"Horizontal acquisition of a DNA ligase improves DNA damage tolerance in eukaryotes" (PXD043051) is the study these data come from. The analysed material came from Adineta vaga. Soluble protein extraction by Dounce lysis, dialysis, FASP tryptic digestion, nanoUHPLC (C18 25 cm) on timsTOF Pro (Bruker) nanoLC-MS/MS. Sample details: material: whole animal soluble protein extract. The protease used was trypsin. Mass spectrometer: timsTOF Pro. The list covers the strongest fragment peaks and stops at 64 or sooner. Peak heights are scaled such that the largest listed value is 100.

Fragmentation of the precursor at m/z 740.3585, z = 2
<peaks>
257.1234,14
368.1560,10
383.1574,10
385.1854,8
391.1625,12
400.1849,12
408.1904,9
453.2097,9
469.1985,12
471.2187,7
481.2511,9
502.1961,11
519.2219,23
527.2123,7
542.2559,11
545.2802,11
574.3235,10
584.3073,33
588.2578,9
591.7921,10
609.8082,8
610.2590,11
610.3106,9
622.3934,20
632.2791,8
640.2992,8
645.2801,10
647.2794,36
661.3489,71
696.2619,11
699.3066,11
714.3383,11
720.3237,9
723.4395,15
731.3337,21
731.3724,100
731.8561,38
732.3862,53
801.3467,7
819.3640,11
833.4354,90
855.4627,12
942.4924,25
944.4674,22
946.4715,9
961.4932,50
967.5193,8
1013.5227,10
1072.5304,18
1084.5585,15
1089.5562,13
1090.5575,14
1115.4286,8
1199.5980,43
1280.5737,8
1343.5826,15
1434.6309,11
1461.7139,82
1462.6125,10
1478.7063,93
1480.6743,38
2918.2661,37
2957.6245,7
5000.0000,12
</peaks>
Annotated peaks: {"574.3235": "y5", "661.3489": "y6 +S", "732.3862": "y7 +A", "833.4354": "y8 +T", "961.4932": "y9 +Q", "481.2511": "y9^2", "1089.5562": "y10 +Q", "545.2802": "y10^2", "391.1625": "b3 +FDQ", "519.2219": "b4 +Q", "647.2794": "b5 +Q", "819.3640": "b7 +TA", "944.4674": "y9-NH3", "1072.5304": "y10-NH3", "1199.5980": "y11-H2O", "502.1961": "b4-NH3", "801.3467": "b7-H2O", "385.1854": "internal-QQQ", "1090.5575": "y10 13C"}
Candidates:
1. FDQQQTASNDVVK (prob. 0.99)
Chemical formula: C62H98N18O24; Calculated mass: 1478.7001 Da; Matched intensity: 38%; Bonds covered: 6 of 12; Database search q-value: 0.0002; Residues whose order the peaks leave open: F1-Q3, N9-K13